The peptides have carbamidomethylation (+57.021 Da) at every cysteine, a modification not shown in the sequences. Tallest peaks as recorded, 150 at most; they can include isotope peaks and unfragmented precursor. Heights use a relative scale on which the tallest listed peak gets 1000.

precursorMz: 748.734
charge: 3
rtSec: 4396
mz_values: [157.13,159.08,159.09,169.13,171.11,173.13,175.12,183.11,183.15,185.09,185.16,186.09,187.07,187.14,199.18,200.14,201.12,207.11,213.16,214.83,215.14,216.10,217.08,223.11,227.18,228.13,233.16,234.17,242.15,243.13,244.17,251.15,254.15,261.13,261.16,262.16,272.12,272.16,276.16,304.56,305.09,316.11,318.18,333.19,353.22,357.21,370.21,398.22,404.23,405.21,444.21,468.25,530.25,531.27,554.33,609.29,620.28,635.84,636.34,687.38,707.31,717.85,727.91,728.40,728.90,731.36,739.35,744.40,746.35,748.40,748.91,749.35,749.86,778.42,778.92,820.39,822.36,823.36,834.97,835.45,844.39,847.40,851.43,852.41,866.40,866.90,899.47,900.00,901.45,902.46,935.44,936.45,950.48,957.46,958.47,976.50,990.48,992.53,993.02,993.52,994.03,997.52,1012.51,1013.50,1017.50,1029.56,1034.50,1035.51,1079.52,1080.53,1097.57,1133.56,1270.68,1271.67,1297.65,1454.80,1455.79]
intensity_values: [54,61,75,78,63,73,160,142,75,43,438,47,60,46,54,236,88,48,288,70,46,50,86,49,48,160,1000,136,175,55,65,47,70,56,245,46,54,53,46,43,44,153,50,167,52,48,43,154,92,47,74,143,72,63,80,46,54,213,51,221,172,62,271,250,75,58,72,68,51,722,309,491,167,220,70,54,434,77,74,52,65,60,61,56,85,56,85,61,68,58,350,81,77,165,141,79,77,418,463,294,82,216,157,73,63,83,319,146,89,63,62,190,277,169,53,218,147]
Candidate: FIGEELTPTQVKDVPSVAWK
Estimated confidence: very strong
Formula: C104H162N24O31; Monoisotopic mass: 2243.1838 Da; Intensity explained: 32%; Bonds covered: 10 of 19; From protein: Uncharacterized protein (100124111, A0A7M7IUD7); Residues: 54-73; Measured neutral mass: 2243.180 Da
Matched peaks:
ion	m/z
y2	333.19
y3	404.23
y6	687.38
y9	1029.56
y13	1454.80
y13²⁺	727.91
y14²⁺	778.42
y15²⁺	834.97
y16²⁺	899.47
y18²⁺	992.53
b2	261.16
b3	318.18
a2	233.16
internal-GEE	316.11
internal-PTQVK	554.33
W immonium	159.09
a2 iso1	234.17
y13²⁺ iso1	728.40
y13²⁺ iso2	728.90
y14²⁺ iso1	778.92
y18²⁺ iso1	993.02
y18²⁺ iso2	993.52
y18²⁺ iso3	994.03
y13 iso1	1455.79

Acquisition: Organism of origin: Nasonia vitripennis. Digested with trypsin. Which instrument? Q Exactive HF.